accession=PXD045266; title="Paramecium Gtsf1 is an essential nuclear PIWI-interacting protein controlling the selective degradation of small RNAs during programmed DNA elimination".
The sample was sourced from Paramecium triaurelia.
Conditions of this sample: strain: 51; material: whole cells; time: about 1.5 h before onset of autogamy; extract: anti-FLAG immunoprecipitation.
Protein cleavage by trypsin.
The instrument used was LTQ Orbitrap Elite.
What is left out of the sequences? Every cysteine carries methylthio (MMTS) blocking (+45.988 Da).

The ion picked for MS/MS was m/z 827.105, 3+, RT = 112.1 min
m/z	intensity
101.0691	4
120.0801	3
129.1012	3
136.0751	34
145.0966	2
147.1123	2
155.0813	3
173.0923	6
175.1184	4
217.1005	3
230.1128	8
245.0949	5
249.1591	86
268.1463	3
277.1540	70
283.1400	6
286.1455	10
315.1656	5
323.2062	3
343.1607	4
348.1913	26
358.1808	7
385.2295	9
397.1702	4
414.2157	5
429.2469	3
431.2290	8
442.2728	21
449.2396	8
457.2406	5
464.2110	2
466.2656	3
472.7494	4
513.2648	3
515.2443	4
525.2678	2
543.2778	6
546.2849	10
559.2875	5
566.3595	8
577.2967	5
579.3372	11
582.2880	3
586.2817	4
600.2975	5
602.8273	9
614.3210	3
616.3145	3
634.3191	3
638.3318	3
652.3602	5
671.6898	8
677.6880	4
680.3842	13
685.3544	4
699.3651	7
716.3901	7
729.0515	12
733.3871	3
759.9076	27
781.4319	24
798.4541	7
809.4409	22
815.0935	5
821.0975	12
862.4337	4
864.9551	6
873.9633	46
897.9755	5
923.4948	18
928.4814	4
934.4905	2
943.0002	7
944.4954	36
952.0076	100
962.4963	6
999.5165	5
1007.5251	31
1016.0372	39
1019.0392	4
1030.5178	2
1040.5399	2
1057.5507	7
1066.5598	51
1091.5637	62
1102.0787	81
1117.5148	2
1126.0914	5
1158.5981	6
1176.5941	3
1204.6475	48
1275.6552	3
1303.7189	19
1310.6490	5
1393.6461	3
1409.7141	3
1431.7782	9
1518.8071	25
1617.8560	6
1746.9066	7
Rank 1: YLATQGVEVSQVIFYTTHGPIR - 50%; YIATQGVEVSQVIFYTTHGPIR - 50%
I/L variants: identical fragment masses.
Ions assigned for the leading candidate:
120.0801 Imm-F
136.0751 Imm-Y
145.0966 AT-CO internal
155.0813 GP internal
173.0923 AT internal
175.1184 y1+
230.1128 TQ internal
249.1591 a2+
277.1540 b2+
315.1656 VSQ internal
348.1913 b3+
431.2290 b4-H2O+
442.2728 y4+
449.2396 b4+
472.7494 y8++
525.2678 IFYT internal
546.2849 y9++
559.2875 b5-H2O+
577.2967 b5+
579.3372 y5+
602.8273 y10++
616.3145 b6-H2O+
634.3191 b6+
652.3602 y11++
680.3842 y6+
716.3901 y12++
733.3871 b7+
759.9076 y13++
781.4319 y7+
809.4409 y14++
821.0975 p-H2O+++
862.4337 b8+
864.9551 y15-H2O++
873.9633 y15++
923.4948 y16++
943.0002 y17-H2O++
944.4954 y8+
952.0076 y17++
1007.5251 y18-NH3++
1016.0372 y18++
1030.5178 b10-H2O+
1057.5507 y19-H2O++
1066.5598 y19++
1091.5637 y9+
1102.0787 y20++
1176.5941 b11+
1204.6475 y10+
1275.6552 b12+
1303.7189 y11+
1431.7782 y12+
1518.8071 y13+
1746.9066 y15+